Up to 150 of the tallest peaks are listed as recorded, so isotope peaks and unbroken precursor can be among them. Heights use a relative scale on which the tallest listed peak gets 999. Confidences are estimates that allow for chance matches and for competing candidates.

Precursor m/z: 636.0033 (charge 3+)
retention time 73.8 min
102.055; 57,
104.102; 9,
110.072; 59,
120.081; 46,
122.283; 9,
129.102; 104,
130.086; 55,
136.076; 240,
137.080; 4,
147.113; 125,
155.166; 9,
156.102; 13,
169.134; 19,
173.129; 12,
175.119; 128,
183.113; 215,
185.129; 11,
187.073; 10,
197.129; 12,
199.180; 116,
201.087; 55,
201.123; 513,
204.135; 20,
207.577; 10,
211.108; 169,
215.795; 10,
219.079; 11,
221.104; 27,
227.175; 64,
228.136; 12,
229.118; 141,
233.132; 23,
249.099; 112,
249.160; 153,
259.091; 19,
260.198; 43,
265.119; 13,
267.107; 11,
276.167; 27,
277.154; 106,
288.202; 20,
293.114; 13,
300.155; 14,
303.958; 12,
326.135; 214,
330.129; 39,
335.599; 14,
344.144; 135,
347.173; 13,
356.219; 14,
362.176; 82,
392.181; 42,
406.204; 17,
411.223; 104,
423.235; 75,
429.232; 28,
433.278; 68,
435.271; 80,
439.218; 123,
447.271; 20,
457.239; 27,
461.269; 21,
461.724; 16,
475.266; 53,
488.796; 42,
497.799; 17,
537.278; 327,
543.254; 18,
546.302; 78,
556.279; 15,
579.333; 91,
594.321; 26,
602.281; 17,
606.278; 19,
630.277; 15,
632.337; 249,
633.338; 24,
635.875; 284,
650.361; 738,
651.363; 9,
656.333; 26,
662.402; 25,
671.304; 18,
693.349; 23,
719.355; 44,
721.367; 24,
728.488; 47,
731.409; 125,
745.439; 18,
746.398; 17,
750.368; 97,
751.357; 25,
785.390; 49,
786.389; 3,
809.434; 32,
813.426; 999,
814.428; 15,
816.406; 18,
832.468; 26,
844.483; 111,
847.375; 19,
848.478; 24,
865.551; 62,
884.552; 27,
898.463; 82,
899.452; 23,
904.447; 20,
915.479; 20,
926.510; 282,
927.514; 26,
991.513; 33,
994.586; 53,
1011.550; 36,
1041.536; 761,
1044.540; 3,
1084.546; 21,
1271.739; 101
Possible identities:
1) LLAEEYPVM(ox)LVGNVGTGK - 0.99
Modified residues: oxidation on M9
Precursor error: -1.9 ppm
Explained intensity: 19%
Bond coverage: 10 of 17
Order not shown by the fragments: A3-Y6, G12-N13, V14-T16
Peak labels: 147.113 [y1], 204.135 [y2], 461.269 [y5], 632.337 [y7], 731.409 [y8], 844.483 [y9], 991.513 [y10], 594.321 [y12^2], 227.175 [b2], 719.355 [b6], 816.406 [b7], 915.479 [b8], 129.102 [y1-H2O], 130.086 [y1-NH3], 537.278 [y11-NH3^2], 199.180 [a2], 102.055 [imm E], 136.076 [imm Y], 137.080 [imm Y isotope], 633.338 [y7 isotope]
Probable co-eluting peptide: EVDLYLNFTR [z=2] - 175.119 [y1], 229.118 [b2], 276.167 [y2], 344.144 [b3], 423.235 [y3], 650.361 [y5], 813.426 [y6], 926.510 [y7], 1041.536 [y8]

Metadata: The sample comes from Drosophila melanogaster. Conditions of this sample: strain: w1118; material: sperm from seminal vesicles; time: 7 days old; medium: cornmeal medium. Digested with trypsin. Instrument: Q Exactive.